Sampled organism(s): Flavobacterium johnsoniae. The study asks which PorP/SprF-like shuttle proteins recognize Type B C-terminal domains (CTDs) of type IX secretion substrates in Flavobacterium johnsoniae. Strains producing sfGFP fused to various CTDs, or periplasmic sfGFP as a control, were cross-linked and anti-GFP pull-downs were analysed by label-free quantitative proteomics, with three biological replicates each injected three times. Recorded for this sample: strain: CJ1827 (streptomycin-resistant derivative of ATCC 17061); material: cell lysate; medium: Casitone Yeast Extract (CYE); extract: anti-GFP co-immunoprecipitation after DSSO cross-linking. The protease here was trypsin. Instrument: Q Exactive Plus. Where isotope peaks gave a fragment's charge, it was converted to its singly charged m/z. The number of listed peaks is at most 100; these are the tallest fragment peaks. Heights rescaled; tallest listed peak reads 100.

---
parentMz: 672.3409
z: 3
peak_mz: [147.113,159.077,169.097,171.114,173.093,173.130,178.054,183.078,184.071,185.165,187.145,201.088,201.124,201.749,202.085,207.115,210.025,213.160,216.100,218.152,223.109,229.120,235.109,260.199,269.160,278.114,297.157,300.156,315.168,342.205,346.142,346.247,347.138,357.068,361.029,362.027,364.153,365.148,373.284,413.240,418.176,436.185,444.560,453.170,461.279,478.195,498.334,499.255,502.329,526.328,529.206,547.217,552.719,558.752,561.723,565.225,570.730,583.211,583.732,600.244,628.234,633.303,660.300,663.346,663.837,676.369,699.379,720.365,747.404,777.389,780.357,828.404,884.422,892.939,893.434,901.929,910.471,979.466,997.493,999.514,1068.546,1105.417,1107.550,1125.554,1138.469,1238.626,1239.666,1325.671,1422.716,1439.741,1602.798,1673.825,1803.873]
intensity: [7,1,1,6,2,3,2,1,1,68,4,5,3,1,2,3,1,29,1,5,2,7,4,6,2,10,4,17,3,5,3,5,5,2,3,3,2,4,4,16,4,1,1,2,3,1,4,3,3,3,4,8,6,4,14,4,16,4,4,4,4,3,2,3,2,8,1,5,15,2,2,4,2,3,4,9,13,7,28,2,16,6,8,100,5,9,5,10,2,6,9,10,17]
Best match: IVEAYNSIGASYANTDKAK
How sure: likely
Lower-ranked matches: VIEAYNSIGASYANTDKAK (unlikely)
Assignments for the first candidate:
  147.113 y1
  159.077 int. AS
  171.114 int. IG
  173.093 int. EA-CO
  183.078 int. EA-H2O
  185.165 a2
  201.088 int. EA
  201.124 y2-NH3
  202.085 int. NS
  207.115 int. AY-CO
  213.160 b2
  216.100 int. NT
  218.152 y2
  229.120 int. VE
  235.109 int. AY
  278.114 int. YN
  297.157 int. NSI-H2O
  300.156 int. VEA
  315.168 int. NSI
  342.205 b3
  346.142 int. EAY-H2O
  346.247 y3
  347.138 int. YNS-H2O
  364.153 int. EAY
  365.148 int. YNS
  413.240 b4
  436.185 int. AYNS
  461.279 y4
  478.195 int. EAYN
  499.255 y9^2
  663.346 y13^2
  676.369 y6
  720.365 y14^2
  747.404 y7
  777.389 b7
  828.404 y16-H2O^2
  892.939 y17-H2O^2
  893.434 y8-NH3
  901.929 y17^2
  910.471 y8
  979.466 y9-H2O
  997.493 y9
  1068.546 y10
  1107.550 y11-H2O
  1125.554 y11
  1238.626 y12
  1325.671 y13
  1422.716 y14-NH3
  1439.741 y14
  1602.798 y15
  1673.825 y16